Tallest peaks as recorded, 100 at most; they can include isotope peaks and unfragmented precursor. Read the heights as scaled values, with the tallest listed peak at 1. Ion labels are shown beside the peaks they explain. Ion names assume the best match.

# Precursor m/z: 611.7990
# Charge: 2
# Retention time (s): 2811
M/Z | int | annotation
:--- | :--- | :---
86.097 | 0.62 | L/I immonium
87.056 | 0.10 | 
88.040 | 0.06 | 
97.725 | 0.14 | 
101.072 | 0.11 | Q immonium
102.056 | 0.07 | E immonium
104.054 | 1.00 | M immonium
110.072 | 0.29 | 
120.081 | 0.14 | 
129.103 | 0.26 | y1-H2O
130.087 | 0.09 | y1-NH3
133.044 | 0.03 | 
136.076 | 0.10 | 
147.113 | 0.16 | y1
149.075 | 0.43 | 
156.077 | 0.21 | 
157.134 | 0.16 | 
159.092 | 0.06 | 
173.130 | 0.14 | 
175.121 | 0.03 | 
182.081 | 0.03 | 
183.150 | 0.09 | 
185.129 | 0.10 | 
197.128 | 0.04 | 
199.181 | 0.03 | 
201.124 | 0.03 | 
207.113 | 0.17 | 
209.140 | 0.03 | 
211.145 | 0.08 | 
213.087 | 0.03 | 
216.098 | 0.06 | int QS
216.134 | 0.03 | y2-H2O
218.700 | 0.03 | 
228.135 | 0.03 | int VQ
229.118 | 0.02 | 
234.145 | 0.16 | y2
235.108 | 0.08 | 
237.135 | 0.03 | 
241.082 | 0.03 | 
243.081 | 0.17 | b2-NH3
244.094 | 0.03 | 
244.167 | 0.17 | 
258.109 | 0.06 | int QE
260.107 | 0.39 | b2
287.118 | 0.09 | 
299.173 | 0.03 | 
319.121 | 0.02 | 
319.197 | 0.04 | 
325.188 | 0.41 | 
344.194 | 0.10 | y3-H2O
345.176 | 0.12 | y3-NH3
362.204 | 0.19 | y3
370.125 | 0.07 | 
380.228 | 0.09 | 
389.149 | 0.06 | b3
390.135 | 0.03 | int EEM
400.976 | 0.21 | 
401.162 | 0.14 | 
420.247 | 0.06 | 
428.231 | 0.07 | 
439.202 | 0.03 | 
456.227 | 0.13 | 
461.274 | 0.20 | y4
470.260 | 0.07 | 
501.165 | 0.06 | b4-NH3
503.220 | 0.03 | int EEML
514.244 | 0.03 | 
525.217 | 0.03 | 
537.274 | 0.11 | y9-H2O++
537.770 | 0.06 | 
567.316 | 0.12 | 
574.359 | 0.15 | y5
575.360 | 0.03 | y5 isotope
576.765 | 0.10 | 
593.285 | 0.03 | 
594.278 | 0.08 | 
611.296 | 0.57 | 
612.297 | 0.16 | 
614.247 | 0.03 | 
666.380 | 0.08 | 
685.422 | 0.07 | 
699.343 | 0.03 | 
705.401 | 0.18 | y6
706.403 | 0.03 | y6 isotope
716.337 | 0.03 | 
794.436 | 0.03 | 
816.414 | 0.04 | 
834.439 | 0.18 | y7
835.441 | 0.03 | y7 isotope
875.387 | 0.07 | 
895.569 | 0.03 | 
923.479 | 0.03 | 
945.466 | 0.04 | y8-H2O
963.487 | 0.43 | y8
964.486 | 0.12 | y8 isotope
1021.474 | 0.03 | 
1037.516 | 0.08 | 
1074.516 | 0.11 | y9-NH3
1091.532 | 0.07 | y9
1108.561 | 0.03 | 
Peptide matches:
* MQEEMLVQSK (0.99)
Modifications: none
Elemental formula: C50H87N13O18S2
Theoretical neutral mass: 1221.5733 Da
Precursor mass error: +8.3 ppm
Intensity explained: 47%
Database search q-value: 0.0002
Species: Nematostella vectensis
Precursor neutral mass: 1221.583 Da
Residues the ladder does not order: none

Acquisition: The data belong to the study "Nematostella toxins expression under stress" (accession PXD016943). The sample under study is from Nematostella vectensis. Sample conditions: material: whole polyps (3 females pooled); strain: North Carolina population; treatment: control (20 °C, normal conditions). Proteolysis was carried out with trypsin. Acquisition details: instrument Q Exactive, fragmentation HCD.